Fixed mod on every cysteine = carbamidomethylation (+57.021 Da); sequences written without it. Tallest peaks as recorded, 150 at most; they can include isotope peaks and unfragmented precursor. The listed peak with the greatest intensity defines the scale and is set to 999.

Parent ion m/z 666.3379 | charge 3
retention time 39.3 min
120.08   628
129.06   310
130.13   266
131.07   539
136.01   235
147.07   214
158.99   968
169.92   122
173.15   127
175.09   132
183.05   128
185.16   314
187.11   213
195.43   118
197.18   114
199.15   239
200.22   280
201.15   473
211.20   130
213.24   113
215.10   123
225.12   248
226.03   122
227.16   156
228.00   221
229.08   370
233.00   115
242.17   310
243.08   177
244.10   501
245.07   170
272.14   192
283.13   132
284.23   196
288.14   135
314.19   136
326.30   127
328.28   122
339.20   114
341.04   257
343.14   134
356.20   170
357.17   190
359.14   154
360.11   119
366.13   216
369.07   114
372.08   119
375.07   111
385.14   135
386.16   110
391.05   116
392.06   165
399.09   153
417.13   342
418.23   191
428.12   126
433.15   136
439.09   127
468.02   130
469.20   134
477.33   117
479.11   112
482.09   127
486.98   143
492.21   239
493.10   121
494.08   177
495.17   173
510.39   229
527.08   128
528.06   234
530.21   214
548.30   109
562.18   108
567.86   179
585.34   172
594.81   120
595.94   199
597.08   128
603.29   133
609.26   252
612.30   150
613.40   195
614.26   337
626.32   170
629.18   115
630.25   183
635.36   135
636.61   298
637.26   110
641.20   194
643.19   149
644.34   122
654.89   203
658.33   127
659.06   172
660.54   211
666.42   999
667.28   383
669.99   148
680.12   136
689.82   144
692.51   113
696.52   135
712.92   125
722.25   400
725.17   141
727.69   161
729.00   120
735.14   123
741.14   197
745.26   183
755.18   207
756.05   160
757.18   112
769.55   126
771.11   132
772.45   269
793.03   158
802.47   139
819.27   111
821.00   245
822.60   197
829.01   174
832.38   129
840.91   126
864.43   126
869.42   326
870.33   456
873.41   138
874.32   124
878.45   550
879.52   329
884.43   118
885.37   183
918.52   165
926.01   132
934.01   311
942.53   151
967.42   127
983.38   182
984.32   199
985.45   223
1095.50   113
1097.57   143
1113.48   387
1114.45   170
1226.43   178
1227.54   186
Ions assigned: F immonium at 120.08, y1-18 at 129.06, y1 at 147.07, W immonium at 158.99, b2-17 at 225.12, b2 at 242.17, y2 at 244.10, y3-18 or b3-18 at 339.20, y3 or b3 at 357.17, y5 at 609.26, y10^2 at 614.26, b5-17 at 641.20, b5 at 658.33, y6 at 722.25, y13^2 or b13^2 at 821.00, y7 at 869.42, y14^2 at 878.45, b7 at 884.43, b15^2 at 926.01, y15^2 at 942.53, y9 at 1113.48, y9 M+1 at 1114.45
Candidates: {"LQDDWLLEDFLDHLPK": "99%"}
Theoretical neutral mass: 1995.9942 Da; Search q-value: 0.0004; Taxon: Drosophila melanogaster; Observed mass: 1995.992 Da

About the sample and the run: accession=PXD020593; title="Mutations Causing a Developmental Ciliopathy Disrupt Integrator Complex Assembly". Organisms in this study: Drosophila melanogaster and Homo sapiens. The study identifies INTS13 germline variants in families with an oral-facial-digital ciliopathy and tests how they affect Integrator complex assembly. These runs are affinity pull-downs from nuclear extracts of S2 cells expressing tagged wild-type INTS13, the two patient-derived INTS13 variants, or INTS15, compared with control pull-downs, to identify co-purifying Integrator subunits. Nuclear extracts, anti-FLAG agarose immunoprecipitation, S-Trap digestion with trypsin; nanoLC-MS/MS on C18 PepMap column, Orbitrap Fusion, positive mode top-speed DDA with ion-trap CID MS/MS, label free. Conditions of this sample: strain: S2. Proteolytic enzyme: trypsin. MS/MS acquired on Orbitrap Fusion. Low-resolution MS/MS; allow 0.5 m/z on fragment masses.